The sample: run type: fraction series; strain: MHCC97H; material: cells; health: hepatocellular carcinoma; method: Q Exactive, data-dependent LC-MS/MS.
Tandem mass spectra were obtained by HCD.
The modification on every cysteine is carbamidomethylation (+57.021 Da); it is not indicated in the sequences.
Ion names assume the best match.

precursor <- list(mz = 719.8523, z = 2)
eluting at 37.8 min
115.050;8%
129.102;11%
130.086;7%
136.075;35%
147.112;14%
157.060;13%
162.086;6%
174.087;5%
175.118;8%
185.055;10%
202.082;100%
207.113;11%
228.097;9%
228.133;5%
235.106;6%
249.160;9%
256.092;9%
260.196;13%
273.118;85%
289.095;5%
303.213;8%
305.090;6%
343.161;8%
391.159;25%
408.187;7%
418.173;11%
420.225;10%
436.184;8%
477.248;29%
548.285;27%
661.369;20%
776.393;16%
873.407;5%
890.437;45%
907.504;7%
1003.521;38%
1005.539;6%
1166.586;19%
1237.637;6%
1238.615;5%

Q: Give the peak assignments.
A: 147.112 is y1 +K, 260.196 is y2 +I, 420.225 is y3 +C, 477.248 is y4 +G, 548.285 is y5 +A, 661.369 is y6 +L, 776.393 is y7 +D, 890.437 is y8 +N, 1003.521 is y9 +L, 1166.586 is y10 +Y, 202.082 is b2 +SN, 273.118 is b3 +A, 436.184 is b4 +Y, 129.102 is y1-H2O, 130.086 is y1-NH3, 185.055 is b2-NH3, 256.092 is b3-NH3, 418.173 is b4-H2O, 873.407 is b8-H2O, 174.087 is a2, 408.187 is a4, 207.113 is int. AY-CO, 228.133 is int. LN, 235.106 is int. AY, 289.095 is int. AGC, 343.161 is int. LND, 136.075 is imm. Y

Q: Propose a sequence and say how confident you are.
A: SNAYLNDLAGCIK
Chance of being right: 99%